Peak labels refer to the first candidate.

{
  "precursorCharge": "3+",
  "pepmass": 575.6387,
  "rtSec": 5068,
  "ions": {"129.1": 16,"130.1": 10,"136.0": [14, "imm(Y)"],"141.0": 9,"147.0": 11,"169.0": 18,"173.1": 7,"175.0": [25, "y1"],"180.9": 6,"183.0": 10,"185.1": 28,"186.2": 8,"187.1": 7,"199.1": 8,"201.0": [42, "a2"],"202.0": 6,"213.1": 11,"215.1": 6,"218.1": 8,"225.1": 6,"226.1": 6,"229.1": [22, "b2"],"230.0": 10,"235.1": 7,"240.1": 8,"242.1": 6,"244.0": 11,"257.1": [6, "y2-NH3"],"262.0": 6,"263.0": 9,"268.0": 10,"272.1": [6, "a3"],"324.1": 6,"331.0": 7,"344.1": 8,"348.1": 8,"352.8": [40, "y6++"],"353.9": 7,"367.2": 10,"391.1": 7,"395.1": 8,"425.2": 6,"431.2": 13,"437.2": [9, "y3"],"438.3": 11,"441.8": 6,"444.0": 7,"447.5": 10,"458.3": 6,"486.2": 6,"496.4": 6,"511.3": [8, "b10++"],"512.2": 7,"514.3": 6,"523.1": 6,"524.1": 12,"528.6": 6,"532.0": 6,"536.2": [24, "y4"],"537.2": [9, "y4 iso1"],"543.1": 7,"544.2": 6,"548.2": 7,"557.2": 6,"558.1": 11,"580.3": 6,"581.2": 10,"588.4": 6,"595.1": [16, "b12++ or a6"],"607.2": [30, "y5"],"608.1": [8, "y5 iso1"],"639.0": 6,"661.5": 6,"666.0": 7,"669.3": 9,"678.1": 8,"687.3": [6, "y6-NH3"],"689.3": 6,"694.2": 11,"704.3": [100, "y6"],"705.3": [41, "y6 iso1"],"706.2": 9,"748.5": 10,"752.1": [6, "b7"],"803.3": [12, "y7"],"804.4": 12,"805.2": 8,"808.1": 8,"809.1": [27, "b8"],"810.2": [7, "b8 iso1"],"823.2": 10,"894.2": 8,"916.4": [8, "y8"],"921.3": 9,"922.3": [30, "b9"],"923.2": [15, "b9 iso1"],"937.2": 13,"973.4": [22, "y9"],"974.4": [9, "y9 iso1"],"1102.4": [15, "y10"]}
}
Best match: VEAADHQ(+0.98)GIVPAVYVR (confidence 95%)
Modified residues: deamidation on Q7
Molecular formula: C77H121N21O24
Calculated mass: 1723.8893 Da
Precursor mass error: +2.9 ppm
Bond coverage: 10 of 15
Organism: Homo sapiens
Measured neutral mass: 1723.894 Da
Order not fixed by the main ion series: V1-E2, A3-H6, Y14-V15

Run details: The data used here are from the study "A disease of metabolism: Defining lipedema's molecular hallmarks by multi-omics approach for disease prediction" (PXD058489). Species of origin: Homo sapiens. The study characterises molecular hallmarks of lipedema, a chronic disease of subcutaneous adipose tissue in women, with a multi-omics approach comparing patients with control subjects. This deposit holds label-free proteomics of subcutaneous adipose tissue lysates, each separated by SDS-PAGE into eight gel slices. Conditions of this sample: run type: fraction series; material: subcutaneous adipose tissue; fraction: gel slice 1. Digestion protease: trypsin. Instrument for these spectra: Orbitrap Fusion Lumos. Fragment masses are of low resolution, good to about 0.5 m/z.